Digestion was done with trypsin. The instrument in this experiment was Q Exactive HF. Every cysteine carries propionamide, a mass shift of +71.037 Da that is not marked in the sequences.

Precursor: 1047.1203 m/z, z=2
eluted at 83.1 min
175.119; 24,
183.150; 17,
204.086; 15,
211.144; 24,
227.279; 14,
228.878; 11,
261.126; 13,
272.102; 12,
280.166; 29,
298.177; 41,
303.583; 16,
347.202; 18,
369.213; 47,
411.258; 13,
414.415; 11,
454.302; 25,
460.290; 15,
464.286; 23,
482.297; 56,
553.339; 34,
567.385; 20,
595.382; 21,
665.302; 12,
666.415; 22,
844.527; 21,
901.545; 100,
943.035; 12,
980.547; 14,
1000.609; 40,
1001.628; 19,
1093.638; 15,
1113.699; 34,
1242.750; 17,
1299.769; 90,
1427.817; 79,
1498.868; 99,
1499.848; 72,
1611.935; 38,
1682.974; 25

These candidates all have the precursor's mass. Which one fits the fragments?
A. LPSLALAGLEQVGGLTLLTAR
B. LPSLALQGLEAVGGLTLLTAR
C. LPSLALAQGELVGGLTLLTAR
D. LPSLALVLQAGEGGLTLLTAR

Choice C, LPSLALAQGELVGGLTLLTAR.

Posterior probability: 99%
Peak assignments: y9 = 901.545; y15 = 1498.868; y13 = 1299.769; y14 = 1427.817; b5 = 482.297; internal PSLA = 369.213; b3 = 298.177; y10 = 1000.609; y16 = 1611.935; y11 = 1113.699; b3-H2O = 280.166; a5 = 454.302; y17 = 1682.974; y1 = 175.119; b2 = 211.144; b5-H2O = 464.286; b7 = 666.415; b6 = 595.382; y8 = 844.527; a6 = 567.385; y3 = 347.202; a2 = 183.150; y12 = 1242.750; y4 = 460.290; b11 = 1093.638; b10 = 980.547; b4 = 411.258